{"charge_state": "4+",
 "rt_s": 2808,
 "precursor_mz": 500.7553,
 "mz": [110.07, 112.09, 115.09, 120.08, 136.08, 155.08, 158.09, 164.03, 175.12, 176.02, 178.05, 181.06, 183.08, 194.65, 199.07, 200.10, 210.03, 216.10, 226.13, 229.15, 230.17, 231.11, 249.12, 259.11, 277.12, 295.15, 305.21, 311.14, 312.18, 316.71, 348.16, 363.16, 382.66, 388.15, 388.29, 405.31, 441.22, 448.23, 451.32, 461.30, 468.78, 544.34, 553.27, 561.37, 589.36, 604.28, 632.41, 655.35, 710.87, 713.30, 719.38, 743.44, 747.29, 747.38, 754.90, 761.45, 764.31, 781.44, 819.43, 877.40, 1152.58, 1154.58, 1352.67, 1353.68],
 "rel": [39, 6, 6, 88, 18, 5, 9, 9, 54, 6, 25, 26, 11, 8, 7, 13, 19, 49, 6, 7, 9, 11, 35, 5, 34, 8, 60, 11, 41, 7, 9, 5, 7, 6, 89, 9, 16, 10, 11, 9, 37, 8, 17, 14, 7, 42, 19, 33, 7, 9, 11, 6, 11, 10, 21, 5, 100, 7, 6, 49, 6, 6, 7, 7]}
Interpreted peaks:
175.12: y1 +R
312.18: y2 +H
441.22: y3 +E
604.28: y4 +Y
764.31: y5 +C(+57.02)
382.66: y5^2
877.40: y6 +I
655.35: y7^2 +K(+304.21)
719.38: y8^2 +Q
754.90: y9^2 +A
819.43: y10^2 +E
216.10: b2 +SQ
363.16: b3 +F
158.09: y1-NH3
295.15: y2-NH3
747.29: y5-NH3
710.87: y8-NH3^2
199.07: b2-NH3
200.10: int. AQ
249.12: int. FE-CO
259.11: int. FE-H2O
277.12: int. FE
348.16: int. FEA
561.37: int. QK(+304.21)
632.41: int. AQK(+304.21)
761.45: int. EAQK(+304.21)
110.07: imm H
112.09: imm R-NH3
120.08: imm F
136.08: imm Y
305.21: whole tag
Peptide call: SQFEAQK(+304.21)IC(+57.02)YEHR (prob. 0.99)
Modifications: a TMTpro tag on K7 and carbamidomethylation on C9; Elemental formula: C81[13C]7H135N23[15N]2O26S; Error: +0.7 ppm; Intensity explained: 66%; Protein: Isocitrate dehydrogenase [NADP] cytoplasmic (Idh1, O88844); Protein positions: 237-249; Organism: Mus musculus; Measured neutral mass: 1998.992 Da

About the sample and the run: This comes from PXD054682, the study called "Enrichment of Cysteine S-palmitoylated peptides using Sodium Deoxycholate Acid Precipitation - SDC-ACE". The study covers Acyrthosiphon pisum and Mus musculus. Conditions of this sample: material: tissue membrane protein fraction (pooled TMT mix of six tissues); tmt channels: kidney, heart, brain, liver, brown adipose tissue, white adipose tissue (2 replicates each), tissue mixture; extract: SDC-ACE enriched de-palmitoylated peptides; method: TMTpro labelling, high pH RP fractionation, Orbitrap Exploris 480, HCD; fraction: high pH fraction 04. Enzymatic digestion was performed using trypsin. The spectra were recorded with HCD fragmentation.